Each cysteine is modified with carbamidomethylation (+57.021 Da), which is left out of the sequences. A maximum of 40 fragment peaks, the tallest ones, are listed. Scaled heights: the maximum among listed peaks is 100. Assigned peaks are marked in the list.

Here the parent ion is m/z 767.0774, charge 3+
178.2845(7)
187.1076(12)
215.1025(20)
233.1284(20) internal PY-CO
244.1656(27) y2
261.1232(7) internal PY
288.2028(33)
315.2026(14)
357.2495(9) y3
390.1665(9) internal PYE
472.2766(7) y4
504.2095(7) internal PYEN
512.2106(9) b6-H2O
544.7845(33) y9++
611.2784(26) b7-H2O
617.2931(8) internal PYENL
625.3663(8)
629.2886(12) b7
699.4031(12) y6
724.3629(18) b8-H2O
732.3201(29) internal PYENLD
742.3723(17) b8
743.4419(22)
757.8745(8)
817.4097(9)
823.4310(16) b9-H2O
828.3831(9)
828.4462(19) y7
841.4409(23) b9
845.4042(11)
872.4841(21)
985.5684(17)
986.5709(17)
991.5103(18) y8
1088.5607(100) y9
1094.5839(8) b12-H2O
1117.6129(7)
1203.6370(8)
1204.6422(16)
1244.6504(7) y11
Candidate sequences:
1) EGGGTQVLVLTGVPYENLDLPK - confident
Precursor error: -0.2 ppm
From protein: Hydrogenase-2 operon protein HybA (hybA, P0AAJ9)
Location: 255-276
Species: Escherichia coli

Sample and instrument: Sample species: Escherichia coli. Sample details: run type: fraction series; strain: K12; material: affinity pull-down eluate from cell lysate; genotype: SPA-tagged nusG; treatment: anti-FLAG pull-down, bait NusG; extract: sulfo-SDA crosslinked tryptic peptides, peptide size exclusion fraction; fraction: SEC fraction 08. Peptides were generated by digestion with trypsin. Instrument for these spectra: Orbitrap Fusion Lumos.